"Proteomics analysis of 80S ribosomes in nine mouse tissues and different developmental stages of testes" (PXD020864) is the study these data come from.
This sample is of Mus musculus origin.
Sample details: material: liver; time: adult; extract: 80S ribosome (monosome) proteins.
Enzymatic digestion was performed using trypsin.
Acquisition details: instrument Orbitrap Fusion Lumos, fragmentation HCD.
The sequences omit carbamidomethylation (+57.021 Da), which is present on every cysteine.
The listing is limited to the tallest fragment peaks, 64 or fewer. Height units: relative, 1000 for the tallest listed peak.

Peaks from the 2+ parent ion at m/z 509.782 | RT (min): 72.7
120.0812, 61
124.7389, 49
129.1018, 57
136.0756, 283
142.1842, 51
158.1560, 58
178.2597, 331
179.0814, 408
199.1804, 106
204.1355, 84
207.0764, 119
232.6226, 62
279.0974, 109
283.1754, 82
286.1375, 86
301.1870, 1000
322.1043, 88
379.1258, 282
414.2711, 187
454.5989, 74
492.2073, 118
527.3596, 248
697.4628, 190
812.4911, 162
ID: (+43.01)-YDGIILPGK 0.90
Calculated mass: 1017.5495 Da
Matched intensity: 77%
Cleavages seen: 7 of 8
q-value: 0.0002
From protein: Large ribosomal subunit protein uL5 (Rpl11, Q9CXW4)
Location: 170-178
Observed mass: 1017.549 Da
Order not fixed by the main ion series: G8-K9
Matched peaks:
mz,ion
204.1355,y2
301.1870,y3
414.2711,y4
527.3596,y5
697.4628,y7
812.4911,y8
207.0764,b1
322.1043,b2
379.1258,b3
492.2073,b4
129.1018,y1-H2O
283.1754,y3-H2O
179.0814,a1
136.0756,imm Y